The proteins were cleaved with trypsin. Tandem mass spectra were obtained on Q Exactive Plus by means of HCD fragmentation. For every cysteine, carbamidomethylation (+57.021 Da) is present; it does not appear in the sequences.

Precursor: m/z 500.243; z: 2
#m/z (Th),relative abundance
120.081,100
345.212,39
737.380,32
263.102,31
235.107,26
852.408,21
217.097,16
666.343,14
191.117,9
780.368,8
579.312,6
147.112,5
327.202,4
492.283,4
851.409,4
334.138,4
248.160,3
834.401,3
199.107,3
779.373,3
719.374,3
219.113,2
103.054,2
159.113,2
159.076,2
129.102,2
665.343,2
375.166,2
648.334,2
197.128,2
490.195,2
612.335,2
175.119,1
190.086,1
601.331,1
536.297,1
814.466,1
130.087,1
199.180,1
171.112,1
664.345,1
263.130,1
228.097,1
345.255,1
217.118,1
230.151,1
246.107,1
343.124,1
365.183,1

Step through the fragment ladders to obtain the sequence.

Precursor at m/z 500.243 and 2+, hence neutral mass 998.471 Da.

In the y series, reading runs from the C-terminus and begins at water plus a proton (19.018):
y1 147.112: +128.094 = K
y2 248.160: +101.048 = T
y3 345.212: +97.052 = P
y4 492.283: +147.071 = F
y5 579.312: +87.029 = S
y6 666.343: +87.031 = S
y7 737.380: +71.037 = A
y8 852.408: +115.028 = D
From the last y ion to the intact peptide (MH+): 147.07 = F

Beginning at a proton (1.007), read the b ions from the N-terminus:
b2 263.102: +262.095 = tentatively D + F, or M + M, order unknown
b3 334.138: +71.036 = A

The peptide comes out as FDASSFPTK, calculated mass 998.471 Da.

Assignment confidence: 0.99
Peak assignments:
- 120.081: F immonium
- 129.102: y1-H2O
- 130.087: y1-NH3
- 147.112: y1
- 159.076: int(AS)
- 171.112: int(PT-CO)
- 199.107: int(PT)
- 228.097: int(ASS-H2O)
- 230.151: y2-H2O
- 235.107: a2
- 246.107: int(ASS)
- 248.160: y2
- 263.102: b2
- 327.202: y3-H2O
- 334.138: b3
- 345.212: y3
- 490.195: b5-H2O
- 492.283: y4
- 579.312: y5
- 648.334: y6-H2O
- 666.343: y6
- 719.374: y7-H2O
- 737.380: y7
- 834.401: y8-H2O
- 852.408: y8